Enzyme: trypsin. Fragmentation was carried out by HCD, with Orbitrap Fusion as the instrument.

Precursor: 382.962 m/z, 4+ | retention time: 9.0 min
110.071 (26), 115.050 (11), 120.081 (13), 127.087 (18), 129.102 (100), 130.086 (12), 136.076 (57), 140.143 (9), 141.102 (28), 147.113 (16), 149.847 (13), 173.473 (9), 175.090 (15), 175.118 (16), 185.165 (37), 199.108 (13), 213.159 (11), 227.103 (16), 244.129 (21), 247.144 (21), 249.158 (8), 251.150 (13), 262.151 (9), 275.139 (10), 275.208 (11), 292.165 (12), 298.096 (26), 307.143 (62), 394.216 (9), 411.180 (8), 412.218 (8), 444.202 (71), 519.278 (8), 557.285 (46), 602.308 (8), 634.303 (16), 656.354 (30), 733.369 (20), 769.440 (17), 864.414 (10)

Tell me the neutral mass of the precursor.
1527.819 Da; that is (m/z − 1.00728) times 4.

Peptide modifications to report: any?
Yes. To be listed: a diglycine remnant of ubiquitin on K5 and carbamidomethylation on C10.

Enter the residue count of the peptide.
Residue count: 11.

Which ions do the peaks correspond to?
147.11 = y1, 307.14 = y2, 444.20 = y3, 557.29 = y4, 656.35 = y5, 769.44 = y6, 292.17 = b2, 129.10 = y1-H2O, 130.09 = y1-NH3, 275.14 = b2-NH3, 185.17 = internal-LV-CO, 199.11 = internal-PE-CO, 213.16 = internal-LV, 227.10 = internal-PE, 251.15 = internal-IH, 298.10 = internal-HC(cam), 411.18 = internal-IHC(cam), 110.07 = H immonium, 136.08 = Y immonium

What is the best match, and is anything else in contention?
1) KYPEK(gg)LVIHC(cam)K, probability 98%

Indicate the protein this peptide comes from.
Myotubularin-related protein 12 (Mtmr12, Q80TA6), residues 135 to 145.

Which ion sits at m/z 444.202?
The signal at m/z 444.202 corresponds to y3, namely the last 3 residues (HCK), charge 1+.

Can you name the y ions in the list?
y1, y2, y3, y4, y5 and y6.